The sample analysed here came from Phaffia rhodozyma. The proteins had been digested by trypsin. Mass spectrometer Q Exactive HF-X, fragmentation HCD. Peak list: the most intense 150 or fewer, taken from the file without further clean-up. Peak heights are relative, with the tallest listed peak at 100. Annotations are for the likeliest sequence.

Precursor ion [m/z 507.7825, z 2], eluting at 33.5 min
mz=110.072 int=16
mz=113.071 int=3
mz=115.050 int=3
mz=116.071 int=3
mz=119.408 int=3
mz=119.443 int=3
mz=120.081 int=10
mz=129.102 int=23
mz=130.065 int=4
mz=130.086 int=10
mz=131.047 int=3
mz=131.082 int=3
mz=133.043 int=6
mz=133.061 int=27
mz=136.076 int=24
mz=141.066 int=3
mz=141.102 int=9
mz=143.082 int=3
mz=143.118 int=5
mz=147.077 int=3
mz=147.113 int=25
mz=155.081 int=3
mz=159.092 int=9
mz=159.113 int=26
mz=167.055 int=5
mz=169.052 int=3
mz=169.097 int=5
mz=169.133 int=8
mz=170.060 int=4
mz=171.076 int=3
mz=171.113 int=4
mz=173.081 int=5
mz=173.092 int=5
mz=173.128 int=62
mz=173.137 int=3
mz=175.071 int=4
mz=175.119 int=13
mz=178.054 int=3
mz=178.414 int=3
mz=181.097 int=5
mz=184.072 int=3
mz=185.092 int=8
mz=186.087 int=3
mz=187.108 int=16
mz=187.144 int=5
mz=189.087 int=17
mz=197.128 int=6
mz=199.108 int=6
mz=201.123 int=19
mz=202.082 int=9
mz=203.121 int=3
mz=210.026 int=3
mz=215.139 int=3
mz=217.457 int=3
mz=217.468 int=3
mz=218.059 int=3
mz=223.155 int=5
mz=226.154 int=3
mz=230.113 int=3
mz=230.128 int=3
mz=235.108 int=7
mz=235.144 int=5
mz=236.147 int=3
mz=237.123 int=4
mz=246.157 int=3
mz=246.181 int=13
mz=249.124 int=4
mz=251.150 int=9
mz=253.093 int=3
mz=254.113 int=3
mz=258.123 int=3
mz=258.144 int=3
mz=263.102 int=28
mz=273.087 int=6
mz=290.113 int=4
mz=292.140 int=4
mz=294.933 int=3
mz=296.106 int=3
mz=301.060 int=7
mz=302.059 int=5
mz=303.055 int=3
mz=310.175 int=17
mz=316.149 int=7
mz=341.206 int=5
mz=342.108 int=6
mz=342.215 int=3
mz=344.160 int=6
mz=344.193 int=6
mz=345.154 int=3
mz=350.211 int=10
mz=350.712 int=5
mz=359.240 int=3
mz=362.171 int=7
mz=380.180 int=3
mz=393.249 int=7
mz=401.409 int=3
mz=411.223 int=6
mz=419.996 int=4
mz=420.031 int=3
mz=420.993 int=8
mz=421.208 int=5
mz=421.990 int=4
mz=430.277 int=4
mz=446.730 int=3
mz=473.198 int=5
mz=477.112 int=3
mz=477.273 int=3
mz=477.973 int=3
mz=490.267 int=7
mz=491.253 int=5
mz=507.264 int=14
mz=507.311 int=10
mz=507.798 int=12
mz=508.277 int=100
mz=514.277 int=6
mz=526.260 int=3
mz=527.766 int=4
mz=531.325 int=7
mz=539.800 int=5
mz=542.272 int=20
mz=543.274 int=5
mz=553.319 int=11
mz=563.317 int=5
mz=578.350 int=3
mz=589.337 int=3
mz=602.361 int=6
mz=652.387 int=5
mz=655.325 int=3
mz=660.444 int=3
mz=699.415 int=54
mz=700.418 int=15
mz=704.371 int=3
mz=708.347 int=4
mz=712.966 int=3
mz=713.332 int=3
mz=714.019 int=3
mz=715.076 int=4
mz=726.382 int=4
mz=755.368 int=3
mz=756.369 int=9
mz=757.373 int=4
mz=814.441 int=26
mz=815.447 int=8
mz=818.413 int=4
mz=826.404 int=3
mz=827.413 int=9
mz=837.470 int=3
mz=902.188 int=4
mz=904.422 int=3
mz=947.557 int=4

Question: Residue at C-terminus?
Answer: The residue is arginine (R).

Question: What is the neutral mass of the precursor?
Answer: First m/z − 1.00728, then × 2: 1013.550 Da.

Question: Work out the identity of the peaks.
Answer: 175.119 is y1, 430.277 is y4, 531.325 is y5, 602.361 is y6, 699.415 is y7, 350.211 is y7^2+, 814.441 is y8, 201.123 is b2, 316.149 is b3, 341.206 is y7-H2O^2+, 173.128 is a2, 230.113 is internal ATG, 258.144 is internal TGV, 350.712 is y7^2+ 13C, 700.418 is y7 13C, 815.447 is y8 13C

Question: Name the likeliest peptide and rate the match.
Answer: TVDPATGVVR
Confidence: 0.99